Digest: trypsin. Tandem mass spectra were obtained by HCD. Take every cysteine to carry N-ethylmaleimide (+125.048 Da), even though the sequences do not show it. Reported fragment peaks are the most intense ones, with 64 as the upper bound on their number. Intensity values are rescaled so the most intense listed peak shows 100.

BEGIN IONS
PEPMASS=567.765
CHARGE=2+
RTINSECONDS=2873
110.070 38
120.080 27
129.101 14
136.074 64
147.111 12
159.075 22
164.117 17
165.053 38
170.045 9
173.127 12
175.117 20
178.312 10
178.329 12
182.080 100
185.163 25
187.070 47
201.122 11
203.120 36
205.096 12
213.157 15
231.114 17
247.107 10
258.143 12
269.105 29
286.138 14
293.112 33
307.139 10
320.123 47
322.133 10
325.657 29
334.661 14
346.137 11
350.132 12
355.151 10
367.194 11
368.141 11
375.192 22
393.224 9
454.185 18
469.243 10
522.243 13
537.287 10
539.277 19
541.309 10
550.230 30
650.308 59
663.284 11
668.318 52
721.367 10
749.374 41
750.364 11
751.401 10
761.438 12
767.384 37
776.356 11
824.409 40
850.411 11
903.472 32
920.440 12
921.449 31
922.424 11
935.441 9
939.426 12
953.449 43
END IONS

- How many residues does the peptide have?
  The peptide is 10 residues long.

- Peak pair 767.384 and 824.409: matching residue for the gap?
  The observed gap, 57.025, agrees with the residue mass of glycine (G), 57.021.

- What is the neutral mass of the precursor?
  1133.515 Da, obtained as 2 × (m/z − 1.00728).

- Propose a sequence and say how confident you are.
  HMANLTVGEY
Match probability: 0.99
Alternative assignments: -

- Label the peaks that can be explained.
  {"182.080": "y1", "368.141": "y3", "269.105": "b2", "454.185": "b4", "668.318": "b6", "334.661": "b6++", "767.384": "b7", "824.409": "b8", "953.449": "b9", "293.112": "y2-H2O", "350.132": "y3-H2O", "322.133": "b3-H2O", "650.308": "b6-H2O", "325.657": "b6-H2O++", "749.374": "b7-H2O", "750.364": "b7-NH3", "375.192": "b7-H2O++", "935.441": "b9-H2O", "159.075": "GE-CO internal", "173.127": "TV-CO internal", "187.070": "GE internal", "201.122": "TV internal", "258.143": "TVG internal", "286.138": "VGE internal", "110.070": "Imm-H", "136.074": "Imm-Y"}

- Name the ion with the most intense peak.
  The signal at m/z 182.080 corresponds to y1, namely the last residue (Y), charge 1+.

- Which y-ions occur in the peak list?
  y1 and y3.

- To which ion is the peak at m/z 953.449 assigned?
  m/z: 953.449 | Ion: b9 | Description: the first 9 residues (HMANLTVGE), charge 1+

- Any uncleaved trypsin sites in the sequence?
  There are none.